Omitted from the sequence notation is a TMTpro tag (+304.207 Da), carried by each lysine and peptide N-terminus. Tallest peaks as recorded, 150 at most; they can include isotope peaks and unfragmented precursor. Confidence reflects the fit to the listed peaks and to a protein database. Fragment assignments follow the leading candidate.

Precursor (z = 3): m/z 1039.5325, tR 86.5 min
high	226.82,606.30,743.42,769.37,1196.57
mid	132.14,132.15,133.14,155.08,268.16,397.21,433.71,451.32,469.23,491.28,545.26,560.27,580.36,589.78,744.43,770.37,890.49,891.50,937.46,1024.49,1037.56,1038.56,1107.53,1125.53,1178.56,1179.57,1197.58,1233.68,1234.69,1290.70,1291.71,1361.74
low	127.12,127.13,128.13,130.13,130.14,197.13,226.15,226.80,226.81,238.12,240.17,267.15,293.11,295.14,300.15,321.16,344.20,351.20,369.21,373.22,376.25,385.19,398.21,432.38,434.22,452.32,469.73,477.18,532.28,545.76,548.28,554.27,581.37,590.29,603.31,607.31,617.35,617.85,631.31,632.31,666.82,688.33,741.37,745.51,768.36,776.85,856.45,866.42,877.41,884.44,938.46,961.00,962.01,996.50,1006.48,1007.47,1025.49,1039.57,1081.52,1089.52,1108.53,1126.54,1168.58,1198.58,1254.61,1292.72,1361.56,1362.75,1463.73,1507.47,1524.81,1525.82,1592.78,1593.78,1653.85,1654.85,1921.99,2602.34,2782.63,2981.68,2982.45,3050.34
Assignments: 127.12 -> reporter, 127.13 -> reporter, 128.13 -> reporter, 130.13 -> reporter, 130.14 -> reporter, 132.14 -> reporter, 132.15 -> reporter, 133.14 -> reporter, 155.08 -> int PG, 197.13 -> int PV, 267.15 -> int FF-CO, 268.16 -> int PGI, 293.11 -> int EY, 295.14 -> int FF, 300.15 -> int GIE, 344.20 -> int PVF, 376.25 -> b1, 397.21 -> int PGIE, 398.21 -> int PGIE 13C, 451.32 -> y1, 452.32 -> y1 13C, 491.28 -> b2, 560.27 -> int PGIEY, 580.36 -> y2, 581.37 -> y2 13C, 606.30 -> b3, 607.31 -> b3 13C, 617.35 -> y7²⁺, 617.85 -> y7²⁺ 13C, 631.31 -> int PGIEYA, 632.31 -> int PGIEYA 13C, 741.37 -> a4, 743.42 -> y3, 744.43 -> y3 13C, 769.37 -> b4, 770.37 -> b4 13C, 866.42 -> b5, 890.49 -> y4, 891.50 -> y4 13C, 937.46 -> b6, 938.46 -> b6 13C, 961.00 -> y14²⁺, 996.50 -> a7, 1006.48 -> b7-H2O, 1024.49 -> b7, 1025.49 -> b7 13C, 1037.56 -> y5, 1038.56 -> y5 13C, 1039.57 -> y5 13C2, 1107.53 -> b8-H2O, 1108.53 -> b8-H2O 13C, 1125.53 -> b8, 1126.54 -> b8 13C, 1168.58 -> a9, 1178.56 -> b9-H2O, 1179.57 -> b9-H2O 13C, 1196.57 -> b9, 1197.58 -> b9 13C, 1198.58 -> b9 13C2, 1233.68 -> y7, 1234.69 -> y7 13C, 1290.70 -> y8, 1291.71 -> y8 13C, 1292.72 -> y8 13C2, 1361.74 -> y9, 1362.75 -> y9 13C, 1463.73 -> b12, 1524.81 -> y10, 1525.82 -> y10 13C, 1592.78 -> b13, 1593.78 -> b13 13C, 1653.85 -> y11, 1654.85 -> y11 13C
Suggested sequence: ADDYPASTAPGIEYAGPVFFYEK - very strong, 99%
Mods: only the fixed ones
Theoretical neutral mass: 3115.5676 Da
Error: +2.6 ppm
Share of listed intensity explained: 77%
Bond coverage: 19 of 22
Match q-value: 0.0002
Taxon: Bdellovibrio bacteriovorus
Measured neutral mass: 3115.576 Da
Residues the ladder does not order: P10-I12, P17-V18

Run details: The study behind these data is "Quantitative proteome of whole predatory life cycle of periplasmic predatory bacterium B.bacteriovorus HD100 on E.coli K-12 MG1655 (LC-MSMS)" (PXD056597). Species of origin: Bdellovibrio bacteriovorus HD100. Sample conditions: strain: HD100 and K-12 MG1655; material: cell pellet; genotype: wild type; medium: Ca/HEPES buffer. The protease here was trypsin. These spectra were measured on Orbitrap Fusion Lumos.